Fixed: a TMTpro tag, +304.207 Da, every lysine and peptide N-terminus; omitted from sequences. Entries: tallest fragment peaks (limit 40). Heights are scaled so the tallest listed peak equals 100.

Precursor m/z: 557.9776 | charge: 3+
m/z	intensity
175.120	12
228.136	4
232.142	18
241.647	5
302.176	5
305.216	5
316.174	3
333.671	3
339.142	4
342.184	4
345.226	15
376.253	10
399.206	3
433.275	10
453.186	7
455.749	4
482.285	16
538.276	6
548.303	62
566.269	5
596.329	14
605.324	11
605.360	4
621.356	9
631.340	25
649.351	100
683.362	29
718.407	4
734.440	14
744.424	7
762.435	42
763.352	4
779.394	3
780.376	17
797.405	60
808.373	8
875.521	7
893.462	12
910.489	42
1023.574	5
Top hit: AGDTILNSNHIGR
Match probability: 99%
Modified residues: only the fixed ones
Chemical formula: C64[13C]7H119N21[15N]2O23
Precursor mass error: +5.1 ppm
Explained intensity: 92%
Bond coverage: 12 of 12
From protein: Large ribosomal subunit protein uL2m (Mrpl2, Q9D773)
Residues: 160-172
Protein's organism: Mus musculus
Order taken from the database: none
Fragment assignments: 175.120 y(1); 228.136 int(LN); 232.142 y(2); 241.647 y(4) 2+; 305.216 cleaved tag; 333.671 y(6)-NH3 2+; 339.142 int(SNH); 342.184 y(6) 2+; 345.226 y(3); 376.253 b(1); 399.206 y(7) 2+; 433.275 b(2); 453.186 int(NSNH); 455.749 y(8) 2+; 482.285 y(4); 548.303 b(3); 596.329 y(5); 621.356 a(4); 631.340 b(4)-H2O; 649.351 b(4); 683.362 y(6); 734.440 a(5); 744.424 b(5)-H2O; 762.435 b(5); 779.394 y(7)-H2O; 780.376 y(7)-NH3; 797.405 y(7); 875.521 b(6); 893.462 y(8)-NH3; 910.489 y(8); 1023.574 y(9)

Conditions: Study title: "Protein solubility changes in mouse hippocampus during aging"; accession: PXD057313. The sample was prepared from Mus musculus. The study examines how protein solubility changes in the mouse hippocampus during aging, profiling soluble and insoluble protein fractions. Samples from different ages and fractions were labelled with 18-plex TMT, pooled, and fractionated by basic pH reverse phase chromatography, so each run holds all conditions. The sample: run type: fraction series; material: hippocampus; fraction: 40. Digestion of the proteins employed trypsin. For these measurements the instrument was Orbitrap Exploris 480 and fragmentation was done by HCD.